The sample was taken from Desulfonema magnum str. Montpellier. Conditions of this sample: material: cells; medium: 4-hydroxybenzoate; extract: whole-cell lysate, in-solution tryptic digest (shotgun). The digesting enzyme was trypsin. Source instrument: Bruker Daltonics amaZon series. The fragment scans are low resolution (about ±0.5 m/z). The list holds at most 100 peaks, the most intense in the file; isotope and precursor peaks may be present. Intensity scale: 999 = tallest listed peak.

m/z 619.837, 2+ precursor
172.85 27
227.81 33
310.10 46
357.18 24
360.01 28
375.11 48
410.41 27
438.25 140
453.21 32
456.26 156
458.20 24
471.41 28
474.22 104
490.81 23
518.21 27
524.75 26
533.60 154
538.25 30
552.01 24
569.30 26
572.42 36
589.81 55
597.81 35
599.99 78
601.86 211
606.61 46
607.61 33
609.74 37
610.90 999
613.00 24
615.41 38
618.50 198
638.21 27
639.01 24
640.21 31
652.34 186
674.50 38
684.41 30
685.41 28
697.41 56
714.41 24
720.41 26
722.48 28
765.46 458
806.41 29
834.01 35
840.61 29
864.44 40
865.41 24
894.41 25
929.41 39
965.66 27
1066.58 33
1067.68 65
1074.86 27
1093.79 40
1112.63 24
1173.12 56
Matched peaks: y2 +YK 310.10; y4 +EV 538.25; y5 +N 652.34; y6 +I 765.46; y7 +V 864.44; y9 +TT 1066.58; y9^2 533.60; b4 375.11; b5 +V 474.22; b9 929.41; b4-18 357.18; b5-18 456.26; b7-17 684.41; precursor-18^2 610.90; y7 iso1 865.41
Peptide: TATTVINEVYK
ID confidence: 0.99
Elemental formula: C55H91N13O19
Share of listed intensity explained: 56%
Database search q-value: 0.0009
Observed mass: 1237.659 Da
Order not fixed by the main ion series: T1-A2, E8-V9, Y10-K11